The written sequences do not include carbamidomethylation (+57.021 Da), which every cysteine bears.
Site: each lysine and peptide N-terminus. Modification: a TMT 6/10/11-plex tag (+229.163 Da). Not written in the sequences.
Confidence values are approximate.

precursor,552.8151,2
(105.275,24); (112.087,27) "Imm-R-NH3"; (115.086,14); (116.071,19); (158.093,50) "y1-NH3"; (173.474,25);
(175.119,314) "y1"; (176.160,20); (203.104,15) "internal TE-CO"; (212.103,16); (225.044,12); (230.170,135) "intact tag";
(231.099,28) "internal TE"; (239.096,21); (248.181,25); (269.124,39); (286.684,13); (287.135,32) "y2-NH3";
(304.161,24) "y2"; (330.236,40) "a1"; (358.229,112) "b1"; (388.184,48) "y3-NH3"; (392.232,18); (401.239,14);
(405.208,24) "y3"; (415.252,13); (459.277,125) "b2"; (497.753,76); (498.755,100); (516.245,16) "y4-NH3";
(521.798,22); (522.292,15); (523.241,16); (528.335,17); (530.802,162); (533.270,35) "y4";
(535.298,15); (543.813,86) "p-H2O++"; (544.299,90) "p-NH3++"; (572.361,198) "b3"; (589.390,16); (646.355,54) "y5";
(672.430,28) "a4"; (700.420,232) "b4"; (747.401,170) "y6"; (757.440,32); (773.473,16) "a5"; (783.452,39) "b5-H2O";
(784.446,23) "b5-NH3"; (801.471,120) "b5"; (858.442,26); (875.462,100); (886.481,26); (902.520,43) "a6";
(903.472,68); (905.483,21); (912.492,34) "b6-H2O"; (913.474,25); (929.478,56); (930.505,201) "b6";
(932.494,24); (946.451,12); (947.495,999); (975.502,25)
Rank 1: QTLQTER, probability 99%
PTMs: only the fixed ones | Monoisotopic mass: 1103.6138 Da | Mass error: +1.7 ppm | Matched intensity: 53% | Backbone bonds with an ion: 6 of 6 | Residues the ladder does not order: none

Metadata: Taxon: Chlamydomonas reinhardtii. Recorded for this sample: material: extracellular vesicles from culture medium. Peptides were generated by digestion with trypsin. The instrument in this experiment was Orbitrap Fusion; ions were fragmented by HCD.